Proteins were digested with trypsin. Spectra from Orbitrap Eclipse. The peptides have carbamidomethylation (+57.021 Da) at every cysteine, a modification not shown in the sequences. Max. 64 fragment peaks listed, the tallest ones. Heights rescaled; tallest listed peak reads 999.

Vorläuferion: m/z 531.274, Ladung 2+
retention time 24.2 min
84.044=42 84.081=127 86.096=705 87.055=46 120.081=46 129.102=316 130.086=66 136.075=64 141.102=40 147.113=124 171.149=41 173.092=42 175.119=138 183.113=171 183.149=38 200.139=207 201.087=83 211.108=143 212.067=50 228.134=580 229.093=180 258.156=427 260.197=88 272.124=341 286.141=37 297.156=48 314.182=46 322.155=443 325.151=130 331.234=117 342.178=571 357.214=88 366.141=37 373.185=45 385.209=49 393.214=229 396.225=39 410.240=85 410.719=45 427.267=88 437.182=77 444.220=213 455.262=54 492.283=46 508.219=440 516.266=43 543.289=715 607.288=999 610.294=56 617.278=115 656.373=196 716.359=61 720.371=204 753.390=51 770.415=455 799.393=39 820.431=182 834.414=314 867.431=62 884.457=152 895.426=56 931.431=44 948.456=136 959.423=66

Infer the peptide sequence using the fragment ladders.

With a charge of 2+, the precursor at m/z 531.274 amounts to 1060.533 Da as a neutral molecule.

y series (read from the C-terminus; start 19.018, water plus a proton):
y1 175.119: +156.101 = R
y2 322.155: +147.036 = M(+15.99)
y3 437.182: +115.027 = D
y4 508.219: +71.037 = A
y5 607.288: +99.069 = V
y6 720.371: +113.083 = L/I
y7 834.414: +114.043 = N
y8 948.456: +114.042 = N
Step from the last y ion to MH+: 113.08 = L/I

b ladder as read from the N-terminus, with a proton (1.007) as the base:
b2 228.134: +227.127 = a gap, perhaps A + R, or L/I + N, or Q + V
b3 342.178: +114.044 = N
b4 455.262: +113.084 = L/I

Assigned peptide INNIVADM(+15.99)R, theoretical mass 1060.534 Da. The mass differences alone cannot distinguish L from I.

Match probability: 0.99
What each peak is:
86.096	Imm-L/I
87.055	Imm-N
175.119	y1+
200.139	a2+
211.108	b2-NH3+
228.134	b2+
229.093	internal NN
258.156	y2-CH4SO+
286.141	internal VAD
314.182	a3+
322.155	y2+
325.151	b3-NH3+
342.178	b3+
373.185	y3-CH4SO+
427.267	a4+
437.182	y3+
444.220	y4-CH4SO+
455.262	b4+
508.219	y4+
543.289	y5-CH4SO+
607.288	y5+
656.373	y6-CH4SO+
720.371	y6+
770.415	y7-CH4SO+
834.414	y7+
884.457	y8-CH4SO+
931.431	y8-NH3+
948.456	y8+